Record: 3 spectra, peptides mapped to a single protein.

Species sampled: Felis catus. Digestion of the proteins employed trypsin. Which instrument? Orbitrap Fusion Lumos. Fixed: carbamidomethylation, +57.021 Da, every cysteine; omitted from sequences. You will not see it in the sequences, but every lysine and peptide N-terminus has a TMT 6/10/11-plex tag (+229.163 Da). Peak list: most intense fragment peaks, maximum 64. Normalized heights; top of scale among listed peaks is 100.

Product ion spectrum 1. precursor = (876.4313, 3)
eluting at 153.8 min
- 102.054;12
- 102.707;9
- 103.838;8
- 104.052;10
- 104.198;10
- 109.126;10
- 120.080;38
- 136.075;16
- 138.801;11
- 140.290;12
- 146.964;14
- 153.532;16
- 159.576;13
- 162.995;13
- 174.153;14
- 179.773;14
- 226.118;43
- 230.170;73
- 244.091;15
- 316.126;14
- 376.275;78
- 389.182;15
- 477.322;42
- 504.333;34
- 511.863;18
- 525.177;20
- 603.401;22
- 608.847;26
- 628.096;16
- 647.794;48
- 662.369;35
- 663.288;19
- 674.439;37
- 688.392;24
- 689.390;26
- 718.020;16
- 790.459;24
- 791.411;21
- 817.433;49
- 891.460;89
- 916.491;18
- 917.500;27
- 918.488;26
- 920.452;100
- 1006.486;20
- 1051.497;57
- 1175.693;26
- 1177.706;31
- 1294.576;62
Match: GLFDEEMNEILTDPSDDTK 0.99
Assignments:
102.054,imm(E)
104.052,imm(M)
120.080,imm(F)
230.170,cleaved tag
376.275,y1
477.322,y2
662.369,b4
791.411,b5
891.460,y6
920.452,b6
1006.486,y7
1051.497,b7
1294.576,b9

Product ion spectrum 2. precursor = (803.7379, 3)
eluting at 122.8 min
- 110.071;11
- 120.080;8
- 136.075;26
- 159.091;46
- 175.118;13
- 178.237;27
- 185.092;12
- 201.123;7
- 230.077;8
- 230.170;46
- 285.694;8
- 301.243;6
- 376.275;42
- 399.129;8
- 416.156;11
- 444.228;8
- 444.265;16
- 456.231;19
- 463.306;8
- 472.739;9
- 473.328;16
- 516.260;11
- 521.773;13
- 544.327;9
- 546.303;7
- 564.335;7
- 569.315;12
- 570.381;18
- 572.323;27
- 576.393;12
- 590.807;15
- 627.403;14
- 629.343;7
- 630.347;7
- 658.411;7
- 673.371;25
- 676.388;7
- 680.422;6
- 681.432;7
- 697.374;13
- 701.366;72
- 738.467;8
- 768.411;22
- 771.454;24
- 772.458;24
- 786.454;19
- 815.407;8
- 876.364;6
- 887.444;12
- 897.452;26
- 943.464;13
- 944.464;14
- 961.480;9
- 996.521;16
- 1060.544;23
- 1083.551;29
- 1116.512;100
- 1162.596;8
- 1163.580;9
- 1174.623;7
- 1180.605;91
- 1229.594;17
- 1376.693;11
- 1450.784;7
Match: VDGAEWGGDLPSVEAQLGSHR 0.99
Assignments:
110.071,imm(H)
159.091,imm(W)
175.118,y1
185.092,int(PS)
230.077,int(GGD)
230.170,cleaved tag
301.243,a1
416.156,int(WGGD)
444.265,b2
456.231,y4
544.327,a4
569.315,y5
572.323,b4
590.807,y11++
673.371,a5
697.374,y6
701.366,b5
768.411,y7
887.444,b6
897.452,y8
944.464,b7
996.521,y9
1083.551,y10
1116.512,b9
1162.596,y11-H2O
1163.580,y11-NH3
1180.605,y11
1229.594,b10

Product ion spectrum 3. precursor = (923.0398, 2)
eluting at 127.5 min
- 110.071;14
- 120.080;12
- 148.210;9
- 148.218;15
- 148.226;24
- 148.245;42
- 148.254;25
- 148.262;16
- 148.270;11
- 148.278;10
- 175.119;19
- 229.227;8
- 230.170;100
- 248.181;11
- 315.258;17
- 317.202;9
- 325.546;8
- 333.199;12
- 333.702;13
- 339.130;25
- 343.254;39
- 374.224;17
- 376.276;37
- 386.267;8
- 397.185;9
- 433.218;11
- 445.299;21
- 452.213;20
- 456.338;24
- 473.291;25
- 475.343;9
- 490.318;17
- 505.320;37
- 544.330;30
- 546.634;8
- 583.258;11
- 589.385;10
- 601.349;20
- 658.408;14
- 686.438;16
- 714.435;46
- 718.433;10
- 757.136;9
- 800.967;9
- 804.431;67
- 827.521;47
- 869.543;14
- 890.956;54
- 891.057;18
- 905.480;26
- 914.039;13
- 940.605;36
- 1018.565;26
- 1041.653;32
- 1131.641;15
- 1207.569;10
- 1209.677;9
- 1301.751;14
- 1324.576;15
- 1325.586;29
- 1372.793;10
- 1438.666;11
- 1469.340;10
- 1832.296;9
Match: SGVAGLLLTPSDEK 0.99
Assignments:
230.170,cleaved tag
317.202,b1
374.224,b2
376.276,y1
445.299,a3
473.291,b3
505.320,y2
544.330,b4
601.349,b5
686.438,a6
714.435,b6
804.431,y5
827.521,b7
905.480,y6
914.039,precursor-H2O++
940.605,b8
1018.565,y7
1041.653,b9
1131.641,y8
1301.751,y10
1372.793,y11

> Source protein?
Plectin (PYGM, A0ABI7VTX6).